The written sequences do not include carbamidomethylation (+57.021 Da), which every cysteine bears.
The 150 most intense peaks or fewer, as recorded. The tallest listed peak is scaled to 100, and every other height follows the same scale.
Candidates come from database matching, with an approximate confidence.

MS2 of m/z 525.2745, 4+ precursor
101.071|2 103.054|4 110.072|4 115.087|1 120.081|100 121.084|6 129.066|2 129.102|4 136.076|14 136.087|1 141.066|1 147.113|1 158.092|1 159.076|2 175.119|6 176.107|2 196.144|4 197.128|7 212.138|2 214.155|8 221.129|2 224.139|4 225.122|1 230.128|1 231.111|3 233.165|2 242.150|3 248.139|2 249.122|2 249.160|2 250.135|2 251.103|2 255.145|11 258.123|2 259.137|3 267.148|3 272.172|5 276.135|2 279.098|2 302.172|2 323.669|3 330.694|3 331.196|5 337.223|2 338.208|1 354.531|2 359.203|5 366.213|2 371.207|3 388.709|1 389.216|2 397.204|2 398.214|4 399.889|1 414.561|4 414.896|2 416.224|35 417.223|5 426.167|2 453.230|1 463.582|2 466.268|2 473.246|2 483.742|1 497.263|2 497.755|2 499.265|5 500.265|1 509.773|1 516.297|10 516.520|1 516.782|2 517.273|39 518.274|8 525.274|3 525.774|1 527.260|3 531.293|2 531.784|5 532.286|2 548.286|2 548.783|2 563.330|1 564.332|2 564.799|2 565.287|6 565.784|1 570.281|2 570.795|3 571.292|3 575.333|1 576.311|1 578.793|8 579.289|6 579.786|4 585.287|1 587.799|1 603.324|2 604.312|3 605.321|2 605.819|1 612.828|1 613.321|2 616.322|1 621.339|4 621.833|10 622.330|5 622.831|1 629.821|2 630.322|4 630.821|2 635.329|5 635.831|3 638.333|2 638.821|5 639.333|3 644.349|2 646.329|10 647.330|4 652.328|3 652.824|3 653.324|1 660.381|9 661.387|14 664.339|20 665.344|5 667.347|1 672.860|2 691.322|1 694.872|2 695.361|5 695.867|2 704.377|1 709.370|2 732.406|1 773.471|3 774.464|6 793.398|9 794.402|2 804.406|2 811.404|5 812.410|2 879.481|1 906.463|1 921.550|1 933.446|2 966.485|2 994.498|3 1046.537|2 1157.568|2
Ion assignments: 175.119 y1; 272.172 y2; 359.203 y3; 416.224 y4; 517.273 y5; 259.137 y5(2+); 664.339 y6; 811.404 y7; 242.150 b2; 621.339 b5; 587.799 b9(2+); 644.349 b10(2+); 158.092 y1-NH3; 255.145 y2-NH3; 398.214 y4-H2O; 499.265 y5-H2O; 250.135 y5-H2O(2+); 646.329 y6-H2O; 323.669 y6-H2O(2+); 793.398 y7-H2O; 397.204 y7-H2O(2+); 224.139 b2-H2O; 225.122 b2-NH3; 337.223 b3-H2O; 338.208 b3-NH3; 466.268 b4-H2O; 603.324 b5-H2O; 604.312 b5-NH3; 732.406 b6-NH3; 366.213 b6-H2O(2+); 879.481 b7-NH3; 994.498 b8-NH3; 497.263 b8-H2O(2+); 497.755 b8-NH3(2+); 1157.568 b9-NH3; 578.793 b9-H2O(2+); 635.329 b10-H2O(2+); 709.370 b11-NH3(2+); 101.071 a1; 214.155 a2; 525.274 parent(4+); 141.066 int TG-H2O; 159.076 int TG; 221.129 int FT-CO; 231.111 int FT-H2O; 249.122 int FT; 251.103 int DY-CO; 279.098 int DY; 426.167 int FDY; 571.292 int YIFF; 110.072 imm(H); 120.081 imm(F); 136.076 imm(Y); 121.084 imm(F) isotope; 417.223 y4 isotope; 500.265 y5-H2O isotope; 518.274 y5 isotope; 579.289 b9-H2O(2+) isotope; 579.786 b9-H2O(2+) 2nd isotope; 605.321 b5-NH3 isotope; 635.831 b10-H2O(2+) isotope; 647.330 y6-H2O isotope; 665.344 y6 isotope; 794.402 y7-H2O isotope; 812.410 y7 isotope
ID: QLLEHKFDYIFFTGSPR
Estimated confidence: 0.99
Elemental formula: C100H144N24O26
Calculated monoisotopic mass: 2097.0684 Da
Precursor error: +0.3 ppm
Matched intensity: 65%
Backbone bonds with an ion: 10 of 16
Precursor neutral mass: 2097.069 Da
Order not fixed by the main ion series: Q1-L2, L3-H5, K6-Y9

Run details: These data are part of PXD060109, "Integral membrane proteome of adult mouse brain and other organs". Source organism: Mus musculus. The sample: genotype: wild type; material: bladder; extract: integral membrane fraction (carbonate-extracted); time: adult. enzyme=trypsin.